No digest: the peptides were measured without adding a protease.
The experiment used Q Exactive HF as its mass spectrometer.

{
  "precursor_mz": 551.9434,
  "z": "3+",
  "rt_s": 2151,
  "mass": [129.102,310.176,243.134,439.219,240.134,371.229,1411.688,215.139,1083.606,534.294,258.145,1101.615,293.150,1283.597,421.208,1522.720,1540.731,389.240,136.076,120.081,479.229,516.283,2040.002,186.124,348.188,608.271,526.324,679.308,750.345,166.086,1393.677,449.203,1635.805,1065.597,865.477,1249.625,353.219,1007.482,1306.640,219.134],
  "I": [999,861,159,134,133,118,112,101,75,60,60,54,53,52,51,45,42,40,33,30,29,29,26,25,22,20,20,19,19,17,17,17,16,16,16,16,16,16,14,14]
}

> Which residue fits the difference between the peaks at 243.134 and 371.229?
Peak-to-peak difference 128.095; matches lysine (K), residue mass 128.095.

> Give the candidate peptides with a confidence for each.
1. IEKFEKEAAEMGKGS, 0.99

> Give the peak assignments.
| m/z | ion |
|---|---|
| 348.188 | y4 |
| 479.229 | y5 |
| 608.271 | y6 |
| 679.308 | y7 |
| 750.345 | y8 |
| 1007.482 | y10 |
| 1283.597 | y12 |
| 1411.688 | y13 |
| 1540.731 | y14 |
| 243.134 | b2 |
| 371.229 | b3 |
| 1306.640 | b11 |
| 166.086 | y4-NH3 2+ |
| 1393.677 | y13-H2O |
| 1522.720 | y14-H2O |
| 353.219 | b3-H2O |
| 215.139 | a2 |
| 120.081 | immonium F |

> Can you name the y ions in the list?
y4, y5, y6, y7, y8, y10, y12, y13 and y14.

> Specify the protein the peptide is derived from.
Elongation factor 1-alpha 1 (EEF1A1, P68104, Homo sapiens), residues 39 to 53; it is shared, with other genes numbering 2.